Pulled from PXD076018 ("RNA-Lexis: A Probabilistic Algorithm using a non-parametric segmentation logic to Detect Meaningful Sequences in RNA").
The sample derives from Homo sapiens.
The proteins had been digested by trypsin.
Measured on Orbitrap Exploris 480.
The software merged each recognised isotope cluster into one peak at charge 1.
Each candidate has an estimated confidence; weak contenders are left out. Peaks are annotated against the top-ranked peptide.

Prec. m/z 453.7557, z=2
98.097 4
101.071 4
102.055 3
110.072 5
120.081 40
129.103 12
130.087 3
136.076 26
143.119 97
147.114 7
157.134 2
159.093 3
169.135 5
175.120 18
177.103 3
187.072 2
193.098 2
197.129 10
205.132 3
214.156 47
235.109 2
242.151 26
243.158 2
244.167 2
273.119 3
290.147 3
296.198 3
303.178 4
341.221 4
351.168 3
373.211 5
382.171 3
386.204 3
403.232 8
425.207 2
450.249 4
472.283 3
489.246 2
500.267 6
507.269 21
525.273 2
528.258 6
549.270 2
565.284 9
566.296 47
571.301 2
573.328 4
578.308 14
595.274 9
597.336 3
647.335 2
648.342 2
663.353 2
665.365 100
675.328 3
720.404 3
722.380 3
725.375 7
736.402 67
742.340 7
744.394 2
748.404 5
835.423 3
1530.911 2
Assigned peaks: y1 175.120, y2 290.147, y3 403.232, y4 566.296, y5 665.365, y6 736.402, b2 242.151, b3 341.221, y2-NH3 273.119, y3-NH3 386.204, y4-NH3 549.270, y5-NH3 648.342, a1 143.119, a2 214.156, imm(Y) 136.076
Ranked matches:
1. [Carbamidomethyl]-LAVYIDR, probability 0.85
Modifications: carbamidomethylation on the N-terminus | Chemical formula: C41H67N11O12 | Mass error: -0.2 ppm | Explained intensity: 64% | Protein's organism: Homo sapiens | Measured neutral mass: 905.497 Da | Stretches of unproven order: none